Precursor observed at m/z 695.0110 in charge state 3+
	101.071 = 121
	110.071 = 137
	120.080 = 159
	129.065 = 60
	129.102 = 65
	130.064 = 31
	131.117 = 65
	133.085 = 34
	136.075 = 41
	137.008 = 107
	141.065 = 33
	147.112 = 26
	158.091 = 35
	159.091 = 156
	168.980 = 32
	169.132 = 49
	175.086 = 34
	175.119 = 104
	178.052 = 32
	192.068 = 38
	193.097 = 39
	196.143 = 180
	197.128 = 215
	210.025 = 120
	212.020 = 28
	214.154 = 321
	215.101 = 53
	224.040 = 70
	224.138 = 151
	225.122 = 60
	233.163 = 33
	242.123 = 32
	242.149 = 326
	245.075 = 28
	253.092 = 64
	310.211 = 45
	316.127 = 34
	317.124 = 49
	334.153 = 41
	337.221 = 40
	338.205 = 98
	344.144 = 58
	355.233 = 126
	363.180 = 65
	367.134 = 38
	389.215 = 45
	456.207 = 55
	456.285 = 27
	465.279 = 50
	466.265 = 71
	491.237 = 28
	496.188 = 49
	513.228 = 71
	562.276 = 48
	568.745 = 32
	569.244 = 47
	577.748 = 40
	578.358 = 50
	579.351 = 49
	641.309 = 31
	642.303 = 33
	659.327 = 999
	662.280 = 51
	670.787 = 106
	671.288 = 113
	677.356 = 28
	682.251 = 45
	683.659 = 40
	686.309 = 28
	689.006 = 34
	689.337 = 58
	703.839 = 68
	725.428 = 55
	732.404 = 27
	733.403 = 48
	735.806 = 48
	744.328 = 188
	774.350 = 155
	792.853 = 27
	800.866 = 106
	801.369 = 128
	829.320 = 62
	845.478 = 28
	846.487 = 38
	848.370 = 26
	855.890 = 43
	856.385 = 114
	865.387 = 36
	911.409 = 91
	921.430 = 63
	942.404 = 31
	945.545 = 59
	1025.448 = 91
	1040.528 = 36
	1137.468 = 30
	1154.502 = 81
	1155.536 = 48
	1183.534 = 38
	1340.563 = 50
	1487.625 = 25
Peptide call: QLLQLFWENHDPAQGMR, probability 98%
Molecular formula: C93H139N27O26S
Explained intensity: 70%
Neutral mass: 2082.011 Da
Fragment ions:
101.071 a1
110.071 Imm-H
120.080 Imm-F
158.091 y1-NH3
159.091 Imm-W
175.119 y1
214.154 a2
224.138 b2-H2O
225.122 b2-NH3
242.149 b2
253.092 internal HD
316.127 internal WE
317.124 internal QGM
334.153 internal FW
337.221 b3-H2O
338.205 b3-NH3
355.233 b3
363.180 y3
367.134 internal NHD
389.215 internal QLF
456.207 y8++
465.279 b4-H2O
466.265 b4-NH3
491.237 y4
513.228 y9++
562.276 y5
568.745 y10-H2O++
569.244 y10-NH3++
577.748 y10++
578.358 b5-H2O
579.351 b5-NH3
642.303 y6-NH3
659.327 y6
662.280 y11-NH3++
670.787 y11++
671.288 y11++ 13C
689.006 parent-H2O+++
689.337 parent-NH3+++
703.839 b11-H2O++
725.428 b6-H2O
735.806 y12-NH3++
744.328 y12++
774.350 y7
800.866 y13++
801.369 y13++ 13C
855.890 y14-H2O++
856.385 y14-NH3++
911.409 y8
921.430 y15++
1025.448 y9
1137.468 y10-NH3
1154.502 y10
1340.563 y11
1487.625 y12

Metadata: Digestion protease: trypsin. Instrument | Q Exactive HF.